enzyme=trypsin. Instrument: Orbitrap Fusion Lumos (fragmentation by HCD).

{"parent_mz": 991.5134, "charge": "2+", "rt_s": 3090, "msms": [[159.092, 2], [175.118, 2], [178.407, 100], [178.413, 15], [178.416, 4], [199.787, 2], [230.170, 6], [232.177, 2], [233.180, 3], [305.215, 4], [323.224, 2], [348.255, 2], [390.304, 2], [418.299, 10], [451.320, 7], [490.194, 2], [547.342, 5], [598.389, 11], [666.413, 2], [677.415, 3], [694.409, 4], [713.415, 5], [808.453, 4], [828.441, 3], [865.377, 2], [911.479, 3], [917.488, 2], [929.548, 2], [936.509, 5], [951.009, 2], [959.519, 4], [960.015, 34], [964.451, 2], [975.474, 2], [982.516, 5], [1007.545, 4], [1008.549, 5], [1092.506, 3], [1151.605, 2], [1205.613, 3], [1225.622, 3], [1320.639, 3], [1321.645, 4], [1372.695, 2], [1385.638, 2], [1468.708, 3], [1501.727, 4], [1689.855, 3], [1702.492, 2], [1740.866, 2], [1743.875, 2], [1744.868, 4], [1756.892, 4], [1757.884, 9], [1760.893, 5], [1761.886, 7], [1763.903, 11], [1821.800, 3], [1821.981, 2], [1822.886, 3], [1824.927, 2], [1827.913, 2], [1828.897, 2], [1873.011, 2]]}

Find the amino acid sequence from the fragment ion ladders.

Neutral precursor mass: 1981.012 Da, from m/z 991.5134 at charge 2+.

y series, C-terminal residue first, counted from water plus a proton (19.018):
y1 451.320: +432.302 = K(+304.21)
y2 598.389: +147.069 = F
y3 713.415: +115.026 = D
y4 828.441: +115.026 = D
y5 975.474: +147.033 = M(+15.99)
The last y ion falls 1006.55 short of MH+, which corresponds to a gap (residues unknown)

The b-ion series, read from the N-terminus, with a start of 1.007 (one proton):
b1 418.299: +417.292 = L/I with the terminal +304.21
b2 547.342: +129.043 = E
b3 694.409: +147.067 = F
b4 808.453: +114.044 = N
b5 936.509: +128.056 = Q
b6 1007.545: +71.036 = A

(+304.21)-LEFNQAM(+15.99)DDFK(+304.21) is the matched peptide, and its calculated mass is 1981.011 Da. Telling L from I takes more than these masses.

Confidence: near certain, 99%
Labelled peaks: 451.320: y1; 598.389: y2; 713.415: y3; 828.441: y4; 975.474: y5; 418.299: b1; 547.342: b2; 694.409: b3; 808.453: b4; 936.509: b5; 1007.545: b6; 911.479: y5-CH4SO; 1205.613: b8-CH4SO; 1320.639: b9-CH4SO; 390.304: a1; 666.413: a3; 959.519: prec-CH4SO++; 982.516: prec-H2O++; 305.215: tag ion; 1321.645: b9-CH4SO isotope